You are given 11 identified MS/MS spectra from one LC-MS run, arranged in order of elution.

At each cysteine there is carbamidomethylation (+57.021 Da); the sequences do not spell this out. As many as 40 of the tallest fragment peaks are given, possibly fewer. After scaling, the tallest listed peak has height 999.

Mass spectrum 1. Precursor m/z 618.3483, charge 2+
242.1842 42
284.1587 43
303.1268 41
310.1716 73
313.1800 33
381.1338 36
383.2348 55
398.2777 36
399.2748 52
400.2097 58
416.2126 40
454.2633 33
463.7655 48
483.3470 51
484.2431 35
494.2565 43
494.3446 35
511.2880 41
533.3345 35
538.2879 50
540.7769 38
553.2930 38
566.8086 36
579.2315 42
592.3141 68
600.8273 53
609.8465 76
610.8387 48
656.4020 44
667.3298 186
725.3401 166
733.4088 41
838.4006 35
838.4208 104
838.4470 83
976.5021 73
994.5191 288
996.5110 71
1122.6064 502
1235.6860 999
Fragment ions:
mz,ion
310.1716,y2
725.3401,y6
838.4208,y7
994.5191,y9
1122.6064,y10
242.1842,b2
398.2777,b4
463.7655,b9^2
976.5021,y9-H2O
553.2930,y10-NH3^2
1235.6860,precursor
First choice: LKGVIGTQEYK, 99%
Modified residues: none
Bonds covered: 5 of 10

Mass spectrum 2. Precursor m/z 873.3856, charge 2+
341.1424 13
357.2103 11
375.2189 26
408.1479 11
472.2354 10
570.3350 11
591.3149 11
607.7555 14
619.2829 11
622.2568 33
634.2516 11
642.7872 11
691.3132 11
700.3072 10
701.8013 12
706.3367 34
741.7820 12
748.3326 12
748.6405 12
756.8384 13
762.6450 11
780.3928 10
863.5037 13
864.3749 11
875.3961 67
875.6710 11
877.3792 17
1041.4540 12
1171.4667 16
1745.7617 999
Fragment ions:
mz,ion
375.2189,y3
619.2829,y5
748.3326,y6
877.3792,y7
591.3149,b5
706.3367,b6
357.2103,y3-H2O
741.7820,b12-H2O^2
864.3749,precursor-H2O^2
1745.7617,precursor
First choice: AYLDKDYEEDEEVK, 90%
Modified residues: none
Bonds covered: 6 of 13

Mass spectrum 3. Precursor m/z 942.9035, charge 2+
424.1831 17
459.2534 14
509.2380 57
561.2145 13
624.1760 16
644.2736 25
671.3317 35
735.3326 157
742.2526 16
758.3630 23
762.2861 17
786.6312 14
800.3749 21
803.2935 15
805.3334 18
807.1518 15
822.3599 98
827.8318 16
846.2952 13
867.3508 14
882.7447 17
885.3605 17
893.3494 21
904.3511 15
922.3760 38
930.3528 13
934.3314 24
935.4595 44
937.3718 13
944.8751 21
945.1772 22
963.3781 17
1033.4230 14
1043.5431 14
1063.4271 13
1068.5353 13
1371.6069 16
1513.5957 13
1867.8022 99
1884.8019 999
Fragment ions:
mz,ion
509.2380,y4
735.3326,y6
822.3599,y7
935.4595,y8
1371.6069,y11
803.2935,b7
671.3317,y6-CH4SO
758.3630,y7-CH4SO
805.3334,y7-NH3
827.8318,y14-NH3^2
1884.8019,precursor
First choice: VNANDECFLSPENM[+15.9949]TK, 90%
Modified residues: oxidation on M14
Bonds covered: 6 of 15

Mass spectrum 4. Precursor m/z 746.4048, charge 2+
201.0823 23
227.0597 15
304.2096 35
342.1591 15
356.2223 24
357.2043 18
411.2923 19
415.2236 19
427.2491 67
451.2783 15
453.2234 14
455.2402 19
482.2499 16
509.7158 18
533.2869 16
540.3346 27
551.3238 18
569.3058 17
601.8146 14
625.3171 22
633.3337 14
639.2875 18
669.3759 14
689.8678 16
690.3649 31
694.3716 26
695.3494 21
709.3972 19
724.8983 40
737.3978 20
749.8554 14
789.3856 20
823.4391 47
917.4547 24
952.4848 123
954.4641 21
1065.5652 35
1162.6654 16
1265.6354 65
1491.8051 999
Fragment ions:
mz,ion
709.3972,y5
823.4391,y6
952.4848,y7
1065.5652,y8
533.2869,y8^2
427.2491,b4
540.3346,b5
669.3759,b6
737.3978,precursor-H2O^2
1491.8051,precursor
First choice: VLVDIENYRSKR, 90%
Modified residues: none
Bonds covered: 4 of 11

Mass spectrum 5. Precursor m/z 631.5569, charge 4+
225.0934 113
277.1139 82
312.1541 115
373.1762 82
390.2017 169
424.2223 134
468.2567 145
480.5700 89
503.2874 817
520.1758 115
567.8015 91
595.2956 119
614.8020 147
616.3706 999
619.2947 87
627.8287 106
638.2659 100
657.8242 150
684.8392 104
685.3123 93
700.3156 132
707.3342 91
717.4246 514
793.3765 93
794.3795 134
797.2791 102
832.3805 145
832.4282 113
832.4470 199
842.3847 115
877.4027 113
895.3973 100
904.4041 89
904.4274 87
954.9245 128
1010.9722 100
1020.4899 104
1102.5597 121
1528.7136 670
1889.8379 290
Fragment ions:
mz,ion
390.2017,y3
503.2874,y4
616.3706,y5
717.4246,y6
832.4470,y7
225.0934,b2
793.3765,b8
1020.4899,b10
614.8020,b12^2
707.3342,b14^2
1528.7136,b15
1010.9722,b19^2
373.1762,y3-NH3
895.3973,b17-NH3^2
1889.8379,b18-H2O
First choice: SHPGVTVDVQHAANDYDTLLQSR, 90%
Modified residues: none
Bonds covered: 11 of 22

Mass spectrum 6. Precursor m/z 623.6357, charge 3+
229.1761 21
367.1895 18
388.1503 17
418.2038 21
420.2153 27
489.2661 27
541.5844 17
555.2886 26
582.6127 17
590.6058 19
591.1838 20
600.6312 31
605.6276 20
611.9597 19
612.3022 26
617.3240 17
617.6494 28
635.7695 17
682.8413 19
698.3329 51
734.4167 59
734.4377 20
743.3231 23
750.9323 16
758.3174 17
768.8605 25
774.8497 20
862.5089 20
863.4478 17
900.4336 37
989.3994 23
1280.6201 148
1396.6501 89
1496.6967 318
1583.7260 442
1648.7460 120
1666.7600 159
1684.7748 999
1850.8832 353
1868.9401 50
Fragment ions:
mz,ion
734.4167,y6
862.5089,y7
489.2661,y8^2
612.3022,y10^2
1280.6201,y11
698.3329,y12^2
1496.6967,y13
1583.7260,y14
1684.7748,y15
1666.7600,y15-H2O
743.3231,b8-H2O
First choice: ALTSTDGDMDKAVEFLR, 99%
Modified residues: none
Bonds covered: 9 of 16

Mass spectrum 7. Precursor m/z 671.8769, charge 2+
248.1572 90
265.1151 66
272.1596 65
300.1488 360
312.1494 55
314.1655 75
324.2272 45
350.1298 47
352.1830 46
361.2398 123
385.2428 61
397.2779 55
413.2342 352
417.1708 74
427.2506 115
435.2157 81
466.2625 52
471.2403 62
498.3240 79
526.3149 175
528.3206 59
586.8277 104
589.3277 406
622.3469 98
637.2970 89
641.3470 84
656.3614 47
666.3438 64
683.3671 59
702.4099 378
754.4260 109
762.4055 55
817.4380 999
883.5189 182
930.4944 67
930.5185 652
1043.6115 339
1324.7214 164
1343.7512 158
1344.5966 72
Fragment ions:
mz,ion
248.1572,y2
361.2398,y3
589.3277,y5
702.4099,y6
817.4380,y7
930.5185,y8
1043.6115,y9
586.8277,y10^2
622.3469,y11^2
300.1488,b3
413.2342,b4
526.3149,b5
641.3470,b6
754.4260,b7
272.1596,a3
385.2428,a4
498.3240,a5
427.2506,int AELL
471.2403,int ELLD
First choice: VAELLDLNNLTK, 99%
Modified residues: none
Bonds covered: 9 of 11

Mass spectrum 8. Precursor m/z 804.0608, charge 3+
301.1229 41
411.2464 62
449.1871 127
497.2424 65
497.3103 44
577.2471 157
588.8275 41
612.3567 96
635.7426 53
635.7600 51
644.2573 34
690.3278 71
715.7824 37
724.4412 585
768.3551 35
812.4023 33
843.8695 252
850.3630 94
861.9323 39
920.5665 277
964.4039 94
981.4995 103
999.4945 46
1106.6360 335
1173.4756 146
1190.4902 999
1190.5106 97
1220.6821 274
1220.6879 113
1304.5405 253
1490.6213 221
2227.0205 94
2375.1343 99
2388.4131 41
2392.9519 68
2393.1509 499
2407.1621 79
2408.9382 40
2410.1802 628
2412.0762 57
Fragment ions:
mz,ion
449.1871,y3
577.2471,y4
690.3278,y5
850.3630,y6
964.4039,y7
1190.5106,y9
497.3103,b5
1220.6879,b11
981.4995,b17^2
1173.4756,y9-NH3
2410.1802,precursor
First choice: RGIAVNVPVWQPENCIQCNR, 90%
Modified residues: only the fixed ones
Bonds covered: 7 of 19

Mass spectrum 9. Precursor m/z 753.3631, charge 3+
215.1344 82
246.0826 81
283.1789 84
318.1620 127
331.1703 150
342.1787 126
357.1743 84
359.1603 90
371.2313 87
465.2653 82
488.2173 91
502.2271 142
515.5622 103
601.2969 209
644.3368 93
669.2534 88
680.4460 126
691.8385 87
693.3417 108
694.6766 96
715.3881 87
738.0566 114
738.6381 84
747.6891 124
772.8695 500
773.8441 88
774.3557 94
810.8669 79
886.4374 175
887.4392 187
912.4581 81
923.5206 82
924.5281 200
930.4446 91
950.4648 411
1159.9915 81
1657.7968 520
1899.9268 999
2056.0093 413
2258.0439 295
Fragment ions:
mz,ion
680.4460,y6
923.5206,y8
772.8695,y13^2
1657.7968,y14
1899.9268,y16
950.4648,y16^2
2056.0093,y18
488.2173,b5
601.2969,b6
747.6891,precursor-NH3^3
357.1743,int ENL
First choice: AMGVELLCESNMENLLAHVK, 90%
Modified residues: only the fixed ones
Bonds covered: 7 of 19

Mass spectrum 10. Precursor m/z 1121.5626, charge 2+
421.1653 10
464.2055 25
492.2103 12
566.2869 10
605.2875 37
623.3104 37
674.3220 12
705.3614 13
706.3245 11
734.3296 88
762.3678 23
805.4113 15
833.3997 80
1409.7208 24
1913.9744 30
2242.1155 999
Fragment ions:
mz,ion
566.2869,y5
623.3104,y6
1409.7208,y12
705.3614,y12^2
1913.9744,y16
492.2103,b5
605.2875,b6
734.3296,b7
833.3997,b8
2242.1155,precursor
674.3220,int PLYHY
First choice: AAADYLEVPLYHYLGGFNTK, 90%
Modified residues: none
Bonds covered: 7 of 19

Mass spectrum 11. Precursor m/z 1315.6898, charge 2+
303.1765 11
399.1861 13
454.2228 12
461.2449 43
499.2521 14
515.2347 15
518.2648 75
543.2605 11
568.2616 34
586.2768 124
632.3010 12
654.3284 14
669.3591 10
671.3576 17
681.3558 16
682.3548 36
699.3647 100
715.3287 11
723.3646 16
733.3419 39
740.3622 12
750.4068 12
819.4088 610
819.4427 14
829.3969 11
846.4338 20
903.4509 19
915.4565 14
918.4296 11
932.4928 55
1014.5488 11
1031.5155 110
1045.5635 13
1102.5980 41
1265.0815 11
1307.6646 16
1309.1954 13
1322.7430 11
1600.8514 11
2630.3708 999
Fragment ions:
mz,ion
303.1765,y2
461.2449,y4
518.2648,y5
819.4088,y8
932.4928,y9
1102.5980,y11
586.2768,b6
699.3647,b7
846.4338,b8
903.4509,b9
1031.5155,b10
915.4565,y9-NH3
681.3558,b7-H2O
First choice: IASENAIFGQPETGLGIIPGFGGTQR, 90%
Modified residues: none
Bonds covered: 11 of 25

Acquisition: Digest: trypsin.